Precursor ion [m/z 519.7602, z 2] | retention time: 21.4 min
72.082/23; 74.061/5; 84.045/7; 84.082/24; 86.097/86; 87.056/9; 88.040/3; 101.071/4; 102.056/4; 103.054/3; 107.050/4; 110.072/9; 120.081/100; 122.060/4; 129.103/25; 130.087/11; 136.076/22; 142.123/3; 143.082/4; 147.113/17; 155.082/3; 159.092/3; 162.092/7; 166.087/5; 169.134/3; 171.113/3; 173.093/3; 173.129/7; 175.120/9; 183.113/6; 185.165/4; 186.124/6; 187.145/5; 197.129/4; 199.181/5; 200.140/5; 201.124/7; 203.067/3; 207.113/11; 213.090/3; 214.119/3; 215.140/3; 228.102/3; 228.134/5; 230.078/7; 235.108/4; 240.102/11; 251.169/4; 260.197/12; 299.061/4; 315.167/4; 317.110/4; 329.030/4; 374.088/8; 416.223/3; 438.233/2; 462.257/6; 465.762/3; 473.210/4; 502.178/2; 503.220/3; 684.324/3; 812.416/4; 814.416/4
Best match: FSDNISDLK
Estimated confidence: 0.98
Alternative assignments: -
Mods: none | Monoisotopic mass: 1037.5029 Da | Precursor error: +2.8 ppm | Bonds covered: 4 of 8 | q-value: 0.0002 | Protein's organism: Saccharomyces cerevisiae
Ions assigned:
| m/z | ion |
|---|---|
| 84.082 | immonium K-NH3 |
| 86.097 | immonium L/I |
| 87.056 | immonium N |
| 88.040 | immonium D |
| 120.081 | immonium F |
| 129.103 | y1-H2O |
| 130.087 | y1-NH3 |
| 147.113 | y1 |
| 173.129 | internal IS-CO |
| 183.113 | internal IS-H2O |
| 200.140 | internal NI-CO |
| 201.124 | internal IS |
| 203.067 | internal SD |
| 207.113 | a2 |
| 228.134 | internal NI |
| 230.078 | internal DN |
| 235.108 | b2 |
| 260.197 | y2 |
| 315.167 | internal NIS |
| 317.110 | internal SDN |
| 462.257 | y4 |

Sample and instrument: The sample analysed here came from Saccharomyces cerevisiae. Recorded for this sample: strain: BY4741; material: anti-HA immunoprecipitate of cell lysate; genotype: rub1 deletion expressing HA-tagged P. falciparum NEDD8; treatment: anti-HA immunoprecipitation; medium: YPD; extract: in-gel tryptic digest. Proteolysis: trypsin. Fragmentation by HCD; spectra measured on Q Exactive HF.